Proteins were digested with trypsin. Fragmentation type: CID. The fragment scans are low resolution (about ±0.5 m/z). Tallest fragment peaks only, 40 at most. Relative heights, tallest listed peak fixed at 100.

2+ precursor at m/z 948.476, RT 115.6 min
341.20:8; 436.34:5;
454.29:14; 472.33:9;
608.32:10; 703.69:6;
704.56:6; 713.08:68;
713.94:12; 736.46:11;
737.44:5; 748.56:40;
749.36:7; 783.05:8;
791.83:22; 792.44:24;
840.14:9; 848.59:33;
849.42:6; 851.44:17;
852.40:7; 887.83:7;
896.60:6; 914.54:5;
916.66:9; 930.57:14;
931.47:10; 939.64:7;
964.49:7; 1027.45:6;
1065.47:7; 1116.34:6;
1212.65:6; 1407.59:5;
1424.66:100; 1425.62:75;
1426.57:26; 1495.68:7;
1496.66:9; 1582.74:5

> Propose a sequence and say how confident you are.
SLLSAPDM(ox)TLDQNFSLK (prob. 0.99)

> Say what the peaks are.
1424.66 is y12, 1425.62 is y12 M+1, 713.08 is y12²⁺, 748.56 is y13²⁺, 848.59 is y15²⁺, 791.83 is y14²⁺, 851.44 is y7, 454.29 is b5-H2O, 736.46 is y6, 608.32 is y5, 472.33 is b5, 783.05 is y14-H2O²⁺, 939.64 is precursor-H2O²⁺, 1495.68 is y13, 964.49 is y8, 852.40 is y7 M+1, 1065.47 is y9, 1212.65 is y10, 1027.45 is b10-H2O, 737.44 is y6 M+1, 914.54 is b9-H2O, 1407.59 is y12-NH3, 1582.74 is y14